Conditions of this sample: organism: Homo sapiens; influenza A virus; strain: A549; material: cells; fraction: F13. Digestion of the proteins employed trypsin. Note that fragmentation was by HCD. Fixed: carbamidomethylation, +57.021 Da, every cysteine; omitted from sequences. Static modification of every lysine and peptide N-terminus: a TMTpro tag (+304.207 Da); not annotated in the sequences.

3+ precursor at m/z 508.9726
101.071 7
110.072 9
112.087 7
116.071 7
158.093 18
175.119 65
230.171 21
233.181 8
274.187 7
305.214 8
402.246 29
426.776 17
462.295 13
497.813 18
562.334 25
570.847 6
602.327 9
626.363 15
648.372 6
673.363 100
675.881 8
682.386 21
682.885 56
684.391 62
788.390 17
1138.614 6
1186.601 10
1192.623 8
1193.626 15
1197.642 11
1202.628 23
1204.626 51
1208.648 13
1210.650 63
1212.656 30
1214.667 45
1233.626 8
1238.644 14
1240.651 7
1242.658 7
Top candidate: KDAAEQVR
Confidence: 0.99
Molecular formula: C53[13C]14H115N15[15N]4O20
Error: +2.8 ppm
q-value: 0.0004
Source protein: Ataxin-2 (ATXN2, Q99700)
Observed mass: 1523.896 Da
Stretches of unproven order: none
Peak identities: 101.071 [Q immonium]; 112.087 [R-NH3 immonium]; 158.093 [y1-NH3]; 175.119 [y1]; 274.187 [y2]; 305.214 [tag ion]; 402.246 [y3]; 426.776 [b2^2]; 462.295 [b3^2]; 497.813 [b4^2]; 562.334 [b5^2]; 602.327 [y5]; 626.363 [b6^2]; 673.363 [y6]; 788.390 [y7]